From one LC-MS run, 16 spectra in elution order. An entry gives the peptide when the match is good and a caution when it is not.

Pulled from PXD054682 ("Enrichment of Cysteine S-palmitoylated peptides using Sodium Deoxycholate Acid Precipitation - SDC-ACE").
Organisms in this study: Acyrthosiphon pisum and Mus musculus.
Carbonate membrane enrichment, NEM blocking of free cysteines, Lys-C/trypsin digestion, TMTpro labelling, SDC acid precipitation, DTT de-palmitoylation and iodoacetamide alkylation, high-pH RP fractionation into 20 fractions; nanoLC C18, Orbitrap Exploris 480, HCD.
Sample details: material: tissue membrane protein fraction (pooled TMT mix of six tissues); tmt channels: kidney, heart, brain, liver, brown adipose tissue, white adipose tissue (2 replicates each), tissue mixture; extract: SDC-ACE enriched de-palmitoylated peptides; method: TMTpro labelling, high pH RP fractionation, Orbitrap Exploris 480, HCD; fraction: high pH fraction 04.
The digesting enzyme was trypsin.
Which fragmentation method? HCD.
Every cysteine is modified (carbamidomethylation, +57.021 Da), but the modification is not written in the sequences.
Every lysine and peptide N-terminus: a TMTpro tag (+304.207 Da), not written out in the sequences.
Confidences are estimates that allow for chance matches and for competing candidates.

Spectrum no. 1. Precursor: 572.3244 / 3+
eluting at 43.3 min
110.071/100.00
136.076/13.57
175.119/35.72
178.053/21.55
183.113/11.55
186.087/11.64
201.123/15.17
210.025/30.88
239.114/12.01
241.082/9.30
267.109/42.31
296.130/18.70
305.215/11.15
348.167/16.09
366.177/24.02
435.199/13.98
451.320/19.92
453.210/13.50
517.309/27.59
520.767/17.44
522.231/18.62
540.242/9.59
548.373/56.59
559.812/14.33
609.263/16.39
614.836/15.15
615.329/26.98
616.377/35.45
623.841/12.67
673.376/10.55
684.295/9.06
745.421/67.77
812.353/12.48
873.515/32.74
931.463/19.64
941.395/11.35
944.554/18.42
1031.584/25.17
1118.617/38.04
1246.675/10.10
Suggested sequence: HLESCHVPK
Reliability: fairly confident
Molecular formula: C63[13C]14H125N17[15N]4O20S; Calculated monoisotopic mass: 1713.9482 Da; Species: Mus musculus; Stretches of unproven order: H1-C5, H6-V7
Peak annotations: {"y1+": 451.320, "y2+": 548.373, "b5+": 931.463, "immonium H": 110.071, "cleaved tag": 305.215}

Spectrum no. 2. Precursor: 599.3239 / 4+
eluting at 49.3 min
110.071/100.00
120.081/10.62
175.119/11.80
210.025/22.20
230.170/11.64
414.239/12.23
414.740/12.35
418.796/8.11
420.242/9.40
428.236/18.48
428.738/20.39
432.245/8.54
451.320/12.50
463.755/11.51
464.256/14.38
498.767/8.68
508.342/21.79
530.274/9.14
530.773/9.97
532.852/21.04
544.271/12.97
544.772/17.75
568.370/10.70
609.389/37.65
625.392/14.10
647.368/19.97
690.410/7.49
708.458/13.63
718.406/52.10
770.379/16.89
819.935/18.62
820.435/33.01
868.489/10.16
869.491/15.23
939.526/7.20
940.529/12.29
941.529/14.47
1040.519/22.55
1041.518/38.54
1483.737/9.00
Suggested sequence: KVLDANSCQSELHER
Reliability: fairly confident
Molecular formula: C88[13C]14H170N26[15N]4O33S; Calculated monoisotopic mass: 2393.2618 Da; Species: Mus musculus; Stretches of unproven order: K1-V2, L3-D4, S7-Q9, S10-E14
Peak annotations: {"y1+": 175.119, "y6+": 770.379, "b2++": 418.796, "b4++": 532.852, "b5++": 568.370, "b6++": 625.392, "immonium H": 110.071}

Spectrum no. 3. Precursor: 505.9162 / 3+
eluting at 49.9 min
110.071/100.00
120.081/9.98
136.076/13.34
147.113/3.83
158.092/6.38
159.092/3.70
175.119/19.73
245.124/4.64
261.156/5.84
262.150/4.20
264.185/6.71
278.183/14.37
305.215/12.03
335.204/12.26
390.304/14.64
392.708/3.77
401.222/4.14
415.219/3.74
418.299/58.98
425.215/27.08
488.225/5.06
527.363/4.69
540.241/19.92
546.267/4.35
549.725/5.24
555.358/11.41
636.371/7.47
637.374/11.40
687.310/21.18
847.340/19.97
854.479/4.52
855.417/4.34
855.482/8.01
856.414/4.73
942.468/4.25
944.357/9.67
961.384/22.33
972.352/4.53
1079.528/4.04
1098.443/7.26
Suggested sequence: LHNCFDYSR
Reliability: confident
Molecular formula: C60[13C]7H99N17[15N]2O19S; Calculated monoisotopic mass: 1514.7261 Da; Species: Mus musculus; Stretches of unproven order: none
Peak annotations: {"y1+": 175.119, "y2+": 262.150, "y3+": 425.215, "y4+": 540.241, "y5+": 687.310, "y6+": 847.340, "y7+": 961.384, "y8+": 1098.443, "y8++": 549.725, "b1+": 418.299, "b2+": 555.358, "b2++": 278.183, "b3++": 335.204, "b4++": 415.219, "b6++": 546.267, "y1-NH3+": 158.092, "y2-NH3+": 245.124, "y7-NH3+": 944.357, "a1+": 390.304, "a2+": 527.363, "immonium H": 110.071, "immonium F": 120.081, "immonium Y": 136.076, "cleaved tag": 305.215}

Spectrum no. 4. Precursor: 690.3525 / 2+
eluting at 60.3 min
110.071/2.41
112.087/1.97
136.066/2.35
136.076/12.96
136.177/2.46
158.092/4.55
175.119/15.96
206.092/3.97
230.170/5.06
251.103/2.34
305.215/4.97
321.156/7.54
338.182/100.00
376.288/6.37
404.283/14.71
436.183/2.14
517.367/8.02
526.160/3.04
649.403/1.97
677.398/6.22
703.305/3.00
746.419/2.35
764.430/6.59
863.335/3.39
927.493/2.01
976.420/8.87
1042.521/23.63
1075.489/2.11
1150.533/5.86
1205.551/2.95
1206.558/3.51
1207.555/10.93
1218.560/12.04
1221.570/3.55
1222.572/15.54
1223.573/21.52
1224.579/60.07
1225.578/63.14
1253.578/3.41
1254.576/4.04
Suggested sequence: VLCSYDYR
Reliability: confident
Molecular formula: C55[13C]7H95N13[15N]2O18S; Calculated monoisotopic mass: 1378.6876 Da; Species: Mus musculus; Stretches of unproven order: none
Peak annotations: {"y1+": 175.119, "y2+": 338.182, "y5+": 703.305, "y6+": 863.335, "y7+": 976.420, "b1+": 404.283, "b2+": 517.367, "b3+": 677.398, "b4+": 764.430, "b5+": 927.493, "b6+": 1042.521, "y1-NH3+": 158.092, "y2-NH3+": 321.156, "y3-NH3+": 436.183, "b4-H2O+": 746.419, "a1+": 376.288, "a3+": 649.403, "int SY": 251.103, "int CSYD": 526.160, "immonium R-NH3": 112.087, "immonium Y": 136.076, "cleaved tag": 305.215}

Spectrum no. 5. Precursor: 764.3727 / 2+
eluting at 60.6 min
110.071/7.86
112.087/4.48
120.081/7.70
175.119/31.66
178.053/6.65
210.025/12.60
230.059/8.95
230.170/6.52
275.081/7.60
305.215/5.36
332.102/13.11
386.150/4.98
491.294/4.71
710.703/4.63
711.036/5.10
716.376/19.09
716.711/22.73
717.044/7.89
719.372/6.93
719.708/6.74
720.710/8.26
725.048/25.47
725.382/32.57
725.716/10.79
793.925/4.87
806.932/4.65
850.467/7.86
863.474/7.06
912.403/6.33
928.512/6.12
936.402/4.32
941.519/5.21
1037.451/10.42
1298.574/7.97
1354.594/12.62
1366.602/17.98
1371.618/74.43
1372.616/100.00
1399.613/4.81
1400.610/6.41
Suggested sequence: WTCCLQAER
Reliability: fairly confident
Molecular formula: C58[13C]7H103N17[15N]2O19S2; Calculated monoisotopic mass: 1526.7295 Da; Species: Mus musculus; Stretches of unproven order: L5-E8
Peak annotations: {"y1+": 175.119, "y7+": 936.402, "y8+": 1037.451, "b1+": 491.294, "b4+": 912.403, "immonium R-NH3": 112.087, "cleaved tag": 305.215}

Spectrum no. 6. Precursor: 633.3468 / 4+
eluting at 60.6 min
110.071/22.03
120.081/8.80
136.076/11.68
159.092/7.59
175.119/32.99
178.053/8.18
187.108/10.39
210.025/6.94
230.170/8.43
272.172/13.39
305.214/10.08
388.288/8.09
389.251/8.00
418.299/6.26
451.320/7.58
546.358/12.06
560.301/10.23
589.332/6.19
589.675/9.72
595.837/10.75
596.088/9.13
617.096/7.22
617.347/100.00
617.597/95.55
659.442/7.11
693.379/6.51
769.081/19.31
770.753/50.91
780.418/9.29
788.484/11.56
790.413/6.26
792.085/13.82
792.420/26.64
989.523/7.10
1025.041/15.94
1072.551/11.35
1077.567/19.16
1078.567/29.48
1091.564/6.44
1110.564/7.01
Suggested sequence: LAGIEERCKEM[Oxidation]AELTR
Reliability: fairly confident
Molecular formula: C94[13C]14H186N26[15N]4O34S2; Calculated monoisotopic mass: 2529.3540 Da; Species: Mus musculus; Stretches of unproven order: A2-G3, E6-M11, A12-E13, L14-T15
Peak annotations: {"y1+": 175.119, "y3+": 389.251, "y5+": 589.332, "b1+": 418.299, "b3+": 546.358, "b4+": 659.442, "b5+": 788.484, "p-CH4SO++++": 617.347, "cleaved tag": 305.214, "p-CH4SO++++ isotope": 617.597}

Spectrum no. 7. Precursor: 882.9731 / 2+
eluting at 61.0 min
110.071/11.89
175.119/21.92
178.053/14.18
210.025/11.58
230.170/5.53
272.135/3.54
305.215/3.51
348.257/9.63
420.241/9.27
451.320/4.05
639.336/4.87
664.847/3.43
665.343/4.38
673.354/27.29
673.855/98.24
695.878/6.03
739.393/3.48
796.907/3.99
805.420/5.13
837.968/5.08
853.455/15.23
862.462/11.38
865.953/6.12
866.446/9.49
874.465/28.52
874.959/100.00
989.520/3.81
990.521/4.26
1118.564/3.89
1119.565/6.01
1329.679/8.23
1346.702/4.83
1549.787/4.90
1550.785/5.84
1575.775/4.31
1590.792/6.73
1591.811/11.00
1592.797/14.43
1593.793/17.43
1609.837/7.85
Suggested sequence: DARECLNLLSNR
Reliability: fairly confident
Molecular formula: C66[13C]7H126N22[15N]2O24S; Calculated monoisotopic mass: 1763.9273 Da; Species: Mus musculus; Stretches of unproven order: A2-R3, C5-N11
Peak annotations: {"y1+": 175.119, "y8+": 989.520, "y9+": 1118.564, "y11++": 673.354, "b1+": 420.241, "y2-NH3+": 272.135, "y11-NH3++": 664.847, "p-NH3++": 874.465, "cleaved tag": 305.215, "y11-NH3++ isotope": 665.343, "y8+ isotope": 990.521}

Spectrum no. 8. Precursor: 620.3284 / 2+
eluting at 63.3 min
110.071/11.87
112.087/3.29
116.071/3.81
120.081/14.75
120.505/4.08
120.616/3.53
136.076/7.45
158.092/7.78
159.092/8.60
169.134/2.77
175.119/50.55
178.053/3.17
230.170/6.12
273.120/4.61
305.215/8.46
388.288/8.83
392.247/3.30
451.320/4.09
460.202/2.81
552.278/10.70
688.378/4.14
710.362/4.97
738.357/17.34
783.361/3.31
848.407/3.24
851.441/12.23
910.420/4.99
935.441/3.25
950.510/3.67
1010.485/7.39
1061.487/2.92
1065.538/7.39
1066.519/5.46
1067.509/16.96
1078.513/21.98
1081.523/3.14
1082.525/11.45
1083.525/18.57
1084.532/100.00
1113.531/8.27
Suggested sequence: SCWLVDR
Reliability: confident
Molecular formula: C48[13C]7H87N13[15N]2O15S; Calculated monoisotopic mass: 1238.6402 Da; Species: Mus musculus; Stretches of unproven order: none
Peak annotations: {"y1+": 175.119, "y5+": 688.378, "y6+": 848.407, "b1+": 392.247, "b2+": 552.278, "b3+": 738.357, "b4+": 851.441, "b5+": 950.510, "b6+": 1065.538, "y1-NH3+": 158.092, "y2-NH3+": 273.120, "a3+": 710.362, "int CWL": 460.202, "immonium R-NH3": 112.087, "immonium W": 159.092, "cleaved tag": 305.215}

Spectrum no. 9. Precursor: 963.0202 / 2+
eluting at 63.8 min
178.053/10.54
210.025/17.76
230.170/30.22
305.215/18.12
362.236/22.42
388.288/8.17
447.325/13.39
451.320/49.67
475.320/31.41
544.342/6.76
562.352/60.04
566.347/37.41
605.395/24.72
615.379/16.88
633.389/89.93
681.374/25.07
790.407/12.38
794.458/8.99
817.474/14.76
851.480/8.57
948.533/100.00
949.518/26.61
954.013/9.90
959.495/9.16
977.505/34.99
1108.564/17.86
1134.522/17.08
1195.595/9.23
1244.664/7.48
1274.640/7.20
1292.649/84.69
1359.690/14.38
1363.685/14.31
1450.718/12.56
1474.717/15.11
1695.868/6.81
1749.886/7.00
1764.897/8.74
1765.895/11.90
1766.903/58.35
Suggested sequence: GLSAPSCPGLDDK
Reliability: confident
Molecular formula: C70[13C]14H139N17[15N]4O27S; Calculated monoisotopic mass: 1924.0221 Da; Species: Mus musculus; Stretches of unproven order: none
Peak annotations: {"y1+": 451.320, "y2+": 566.347, "y3+": 681.374, "y4+": 794.458, "y5+": 851.480, "y6+": 948.533, "y7+": 1108.564, "y8+": 1195.595, "y9+": 1292.649, "y10+": 1363.685, "y11+": 1450.718, "b1+": 362.236, "b2+": 475.320, "b3+": 562.352, "b4+": 633.389, "b6+": 817.474, "b7+": 977.505, "b10+": 1244.664, "b11+": 1359.690, "b12+": 1474.717, "y9-H2O+": 1274.640, "b3-H2O+": 544.342, "b4-H2O+": 615.379, "b7-H2O+": 959.495, "a2+": 447.325, "a4+": 605.395, "p-H2O++": 954.013, "cleaved tag": 305.215}

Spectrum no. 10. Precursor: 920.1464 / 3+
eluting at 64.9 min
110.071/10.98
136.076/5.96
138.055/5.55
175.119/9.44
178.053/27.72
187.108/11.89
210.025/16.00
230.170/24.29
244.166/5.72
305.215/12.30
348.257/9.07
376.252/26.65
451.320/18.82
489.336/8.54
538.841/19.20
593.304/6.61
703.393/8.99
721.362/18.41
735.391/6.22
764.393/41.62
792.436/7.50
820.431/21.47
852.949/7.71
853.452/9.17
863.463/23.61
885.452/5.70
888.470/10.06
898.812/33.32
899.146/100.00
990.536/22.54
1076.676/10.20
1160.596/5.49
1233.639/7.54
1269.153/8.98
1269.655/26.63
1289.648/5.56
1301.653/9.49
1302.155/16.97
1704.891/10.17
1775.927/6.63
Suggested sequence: AGCQVVAPSDMM[Oxidation]DGRVEAIK
Reliability: tentative
Lower-ranked matches: AGCQVVAPSDM[Oxidation]MDGRVEAIK, tentative
Species: Mus musculus
Peak annotations, taking the likeliest candidate: {"y1+": 451.320, "y7+": 1076.676, "y7++": 538.841, "y10++": 735.391, "b1+": 376.252, "b3+": 593.304, "b4+": 721.362, "b5+": 820.431, "b7+": 990.536, "b10+": 1289.648, "y10-CH4SO++": 703.393, "y13-CH4SO+": 1704.891, "y14-CH4SO+": 1775.927, "a1+": 348.257, "a5+": 792.436, "p-CH4SO+++": 898.812, "cleaved tag": 305.215, "p-CH4SO+++ isotope": 899.146}

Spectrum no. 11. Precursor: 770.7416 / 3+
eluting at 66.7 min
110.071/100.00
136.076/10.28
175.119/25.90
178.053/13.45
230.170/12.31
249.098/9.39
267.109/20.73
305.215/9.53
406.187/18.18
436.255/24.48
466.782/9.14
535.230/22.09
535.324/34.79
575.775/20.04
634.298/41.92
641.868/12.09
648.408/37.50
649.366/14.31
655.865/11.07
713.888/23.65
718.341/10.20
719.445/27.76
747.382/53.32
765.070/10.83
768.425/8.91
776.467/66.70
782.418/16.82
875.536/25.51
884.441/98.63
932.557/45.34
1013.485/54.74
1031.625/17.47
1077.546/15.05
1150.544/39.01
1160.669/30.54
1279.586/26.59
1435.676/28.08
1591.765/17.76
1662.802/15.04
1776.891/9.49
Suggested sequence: MVLAGVGVEHEHLVECAR
Reliability: confident
Molecular formula: C93[13C]7H165N27[15N]2O29S2; Calculated monoisotopic mass: 2309.1945 Da; Species: Mus musculus; Stretches of unproven order: C16-A17
Peak annotations: {"y1+": 175.119, "y3+": 406.187, "y4+": 535.230, "y5+": 634.298, "y6+": 747.382, "y7+": 884.441, "y8+": 1013.485, "y9+": 1150.544, "y9++": 575.775, "y10+": 1279.586, "y12+": 1435.676, "y12++": 718.341, "y14+": 1591.765, "y15+": 1662.802, "b1+": 436.255, "b2+": 535.324, "b3+": 648.408, "b4+": 719.445, "b5+": 776.467, "b6+": 875.536, "b7+": 932.557, "b8+": 1031.625, "b9+": 1160.669, "b10++": 649.366, "b11++": 713.888, "b12++": 782.418, "p-NH3+++": 765.070, "int EH-H2O": 249.098, "int EH": 267.109, "immonium H": 110.071, "cleaved tag": 305.215}

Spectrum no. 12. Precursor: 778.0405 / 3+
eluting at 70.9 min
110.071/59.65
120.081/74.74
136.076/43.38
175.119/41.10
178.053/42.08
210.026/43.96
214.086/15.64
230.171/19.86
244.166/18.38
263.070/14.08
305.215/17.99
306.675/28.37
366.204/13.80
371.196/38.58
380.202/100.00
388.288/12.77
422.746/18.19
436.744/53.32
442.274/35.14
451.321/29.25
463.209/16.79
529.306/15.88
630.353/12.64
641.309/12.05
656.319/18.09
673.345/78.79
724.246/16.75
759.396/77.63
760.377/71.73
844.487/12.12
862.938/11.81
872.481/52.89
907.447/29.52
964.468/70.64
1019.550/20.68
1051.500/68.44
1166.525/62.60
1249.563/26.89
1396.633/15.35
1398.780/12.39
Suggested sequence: HSTELFM[Oxidation]DSGFSPLCQR
Reliability: confident
Molecular formula: C94[13C]7H155N25[15N]2O32S2; Calculated monoisotopic mass: 2331.0948 Da; Species: Mus musculus; Stretches of unproven order: P13-L14, C15-Q16
Peak annotations: {"y1+": 175.119, "y3+": 463.209, "y5+": 673.345, "y6+": 760.377, "y7+": 907.447, "y8+": 964.468, "y9+": 1051.500, "y10+": 1166.525, "b1+": 442.274, "b2+": 529.306, "b3+": 630.353, "b4+": 759.396, "b4++": 380.202, "b5+": 872.481, "b5++": 436.744, "b6+": 1019.550, "b8++": 641.309, "y5-NH3+": 656.319, "y11-CH4SO+": 1249.563, "y12-CH4SO+": 1396.633, "b3-H2O++": 306.675, "b4-H2O++": 371.196, "a5+": 844.487, "int M[Oxidation]D": 263.070, "immonium H": 110.071, "immonium F": 120.081, "cleaved tag": 305.215}

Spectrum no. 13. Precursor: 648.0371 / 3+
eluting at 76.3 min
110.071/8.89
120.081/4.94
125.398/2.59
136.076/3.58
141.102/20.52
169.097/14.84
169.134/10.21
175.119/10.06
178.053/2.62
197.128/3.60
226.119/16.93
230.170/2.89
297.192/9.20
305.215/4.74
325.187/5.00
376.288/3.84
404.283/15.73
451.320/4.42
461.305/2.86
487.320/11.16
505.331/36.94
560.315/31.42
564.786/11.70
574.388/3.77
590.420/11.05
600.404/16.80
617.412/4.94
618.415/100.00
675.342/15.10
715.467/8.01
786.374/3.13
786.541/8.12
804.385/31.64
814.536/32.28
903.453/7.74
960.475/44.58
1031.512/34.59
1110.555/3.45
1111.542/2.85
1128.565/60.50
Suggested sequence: VTIPVPAGVEDGQTVR
Reliability: confident
Molecular formula: C79[13C]7H145N21[15N]2O27; Calculated monoisotopic mass: 1941.0856 Da; Species: Mus musculus; Stretches of unproven order: G12-V15
Peak annotations: {"y1+": 175.119, "y5+": 560.315, "y6+": 675.342, "y7+": 804.385, "y8+": 903.453, "y9+": 960.475, "y10+": 1031.512, "y11+": 1128.565, "y11++": 564.786, "b1+": 404.283, "b2+": 505.331, "b3+": 618.415, "b4+": 715.467, "b5+": 814.536, "y7-H2O+": 786.374, "y11-H2O+": 1110.555, "y11-NH3+": 1111.542, "b2-H2O+": 487.320, "b3-H2O+": 600.404, "a1+": 376.288, "a3+": 590.420, "a5+": 786.541, "int PA-CO": 141.102, "int PA": 169.097, "int PV-CO": 169.134, "int PV": 197.128, "int PAG": 226.119, "int VPAG": 325.187, "cleaved tag": 305.215}

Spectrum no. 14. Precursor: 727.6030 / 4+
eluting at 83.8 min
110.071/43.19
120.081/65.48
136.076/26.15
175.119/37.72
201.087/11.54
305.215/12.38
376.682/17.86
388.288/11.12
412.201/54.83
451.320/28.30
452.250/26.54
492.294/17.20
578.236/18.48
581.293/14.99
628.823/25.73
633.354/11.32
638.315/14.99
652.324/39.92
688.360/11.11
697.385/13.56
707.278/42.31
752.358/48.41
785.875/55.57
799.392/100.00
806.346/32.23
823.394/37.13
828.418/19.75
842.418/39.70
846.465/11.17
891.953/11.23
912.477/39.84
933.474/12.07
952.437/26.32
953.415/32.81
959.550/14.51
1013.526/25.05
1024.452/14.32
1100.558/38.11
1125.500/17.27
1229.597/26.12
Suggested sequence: EAQVNIHCPCGLVTAFVECEGGR
Reliability: confident
Molecular formula: C116[13C]7H196N34[15N]2O39S3; Calculated monoisotopic mass: 2906.3798 Da; Species: Mus musculus; Stretches of unproven order: E1-Q3, V4-N5, H7-C8, P9-G11, C19-G22
Peak annotations: {"y1+": 175.119, "y5+": 578.236, "y6+": 707.278, "y7+": 806.346, "y8+": 953.415, "y9+": 1024.452, "y10+": 1125.500, "b3+": 633.354, "b5+": 846.465, "b6+": 959.550, "b8++": 628.823, "b11++": 785.875, "b12++": 842.418, "b13++": 891.953, "b14-H2O++": 933.474, "immonium H": 110.071, "immonium F": 120.081, "cleaved tag": 305.215}
Apparently also in the isolation window: M[Oxidation]EGNAEESTLFCFAVR (3+), giving y4+ 492.294, b2+ 581.293, b3+ 638.315, y5+ 652.324, b4+ 752.358, y6+ 799.392, b5+ 823.394, y7+ 912.477, b6+ 952.437, y8+ 1013.526, y9+ 1100.558, y10+ 1229.597

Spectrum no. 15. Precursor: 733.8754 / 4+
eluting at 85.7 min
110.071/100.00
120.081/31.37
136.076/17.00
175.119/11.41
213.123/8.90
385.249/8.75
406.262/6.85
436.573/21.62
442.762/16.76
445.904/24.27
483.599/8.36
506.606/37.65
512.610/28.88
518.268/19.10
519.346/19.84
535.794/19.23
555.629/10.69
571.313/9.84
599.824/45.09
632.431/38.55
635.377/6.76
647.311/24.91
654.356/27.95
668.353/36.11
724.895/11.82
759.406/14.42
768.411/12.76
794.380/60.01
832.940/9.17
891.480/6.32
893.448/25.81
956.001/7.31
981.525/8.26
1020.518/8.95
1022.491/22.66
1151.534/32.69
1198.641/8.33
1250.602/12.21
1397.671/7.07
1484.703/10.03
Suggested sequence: TLLHDADAGHLSFVEEVFENQTR
Reliability: confident
Molecular formula: C123[13C]7H199N33[15N]2O42; Calculated monoisotopic mass: 2931.4687 Da; Species: Mus musculus; Stretches of unproven order: A6-D7, N20-T22
Peak annotations: {"y1+": 175.119, "y4+": 518.268, "y5+": 647.311, "y6+": 794.380, "y7+": 893.448, "y8+": 1022.491, "y9+": 1151.534, "y10+": 1250.602, "y11+": 1397.671, "y12+": 1484.703, "b1+": 406.262, "b2+": 519.346, "b3+": 632.431, "b4++": 385.249, "b5++": 442.762, "b7++": 535.794, "b8++": 571.313, "b9+": 1198.641, "b9++": 599.824, "b10++": 668.353, "b10+++": 445.904, "b11++": 724.895, "b11+++": 483.599, "b12++": 768.411, "b12+++": 512.610, "b14++": 891.480, "b15++": 956.001, "b16++": 1020.518, "b12-H2O++": 759.406, "b13-H2O++": 832.940, "immonium H": 110.071, "immonium F": 120.081}

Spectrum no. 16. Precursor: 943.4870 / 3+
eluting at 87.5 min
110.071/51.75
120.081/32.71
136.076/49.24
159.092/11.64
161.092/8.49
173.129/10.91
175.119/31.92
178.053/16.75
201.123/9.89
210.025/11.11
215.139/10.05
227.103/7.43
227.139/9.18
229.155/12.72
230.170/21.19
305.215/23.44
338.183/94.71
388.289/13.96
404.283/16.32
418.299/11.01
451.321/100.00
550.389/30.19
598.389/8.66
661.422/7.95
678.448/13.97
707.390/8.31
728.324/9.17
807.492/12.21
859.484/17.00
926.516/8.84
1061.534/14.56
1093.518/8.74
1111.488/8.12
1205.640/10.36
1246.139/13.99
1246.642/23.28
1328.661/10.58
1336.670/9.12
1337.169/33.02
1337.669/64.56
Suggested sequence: LSSDCEDQIRIIIQESALDYR
Reliability: fairly confident
Molecular formula: C114[13C]7H199N31[15N]2O42S; Calculated monoisotopic mass: 2827.4347 Da; Species: Mus musculus; Stretches of unproven order: S2-D4, C5-D7, Q8-D19
Peak annotations: {"y1+": 175.119, "y2+": 338.183, "y14++": 859.484, "y17++": 1061.534, "b1+": 418.299, "b4+": 707.390, "b7+": 1111.488, "b19++": 1246.139, "immonium Y": 136.076, "cleaved tag": 305.215, "b19++ isotope": 1246.642}